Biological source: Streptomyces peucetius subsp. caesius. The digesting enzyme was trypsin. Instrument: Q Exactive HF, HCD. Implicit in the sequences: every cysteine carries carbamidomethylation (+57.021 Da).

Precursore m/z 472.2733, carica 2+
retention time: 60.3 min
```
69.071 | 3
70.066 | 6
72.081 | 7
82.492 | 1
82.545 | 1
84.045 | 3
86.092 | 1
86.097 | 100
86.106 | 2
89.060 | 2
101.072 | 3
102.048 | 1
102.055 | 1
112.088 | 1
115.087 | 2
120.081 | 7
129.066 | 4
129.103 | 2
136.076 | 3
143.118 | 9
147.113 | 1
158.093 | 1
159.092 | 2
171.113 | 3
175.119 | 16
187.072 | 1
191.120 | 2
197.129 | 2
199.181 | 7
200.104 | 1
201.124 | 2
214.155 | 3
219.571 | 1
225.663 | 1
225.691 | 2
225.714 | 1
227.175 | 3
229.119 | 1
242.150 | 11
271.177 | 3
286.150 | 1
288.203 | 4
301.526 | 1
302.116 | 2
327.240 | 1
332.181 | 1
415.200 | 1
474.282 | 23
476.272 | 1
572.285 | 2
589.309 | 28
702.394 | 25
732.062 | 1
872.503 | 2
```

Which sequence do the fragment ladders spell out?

Precursor: m/z 472.2733; charge: 2+; neutral mass: 942.532 Da.

y series from the C-terminal end, starting value H2O + H+ (19.018):
y1 175.119: +156.101 = R
y2 288.203: +113.084 = L/I
y3 474.282: +186.079 = W
y4 589.309: +115.027 = D
y5 702.394: +113.085 = L/I
y7 872.503: +170.109 = a gap that could be A + V, or G + L/I
The last y ion falls 71.04 short of MH+, which corresponds to A

b ladder, read from the N-terminal end, beginning with a proton (1.007):
b? 129.066: +128.059 = a gap that could be Q, or A + G
b? 242.150: +113.084 = L/I

Joining the ladders at b 129.066 and y 872.503: 57.02 = G

matched_peptide = AGIIDWLR; calculated_mass = 942.529 Da. Telling L from I takes more than these masses.

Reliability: very strong
Ion assignments: y1 at 175.119, y2 at 288.203, y3 at 474.282, y4 at 589.309, y5 at 702.394, y7 at 872.503, b2 at 129.066, b3 at 242.150, y1-NH3 at 158.093, y2-NH3 at 271.177, y4-NH3 at 572.285, y4-H2O++ at 286.150, a2 at 101.072, a3 at 214.155, int. GI-CO at 143.118, int. GI at 171.113, int. II-CO at 199.181, int. ID-CO at 201.124, int. II at 227.175, int. ID at 229.119, int. DW at 302.116, int. IDW at 415.200, imm. L/I at 86.097, imm. R-NH3 at 112.088, imm. W at 159.092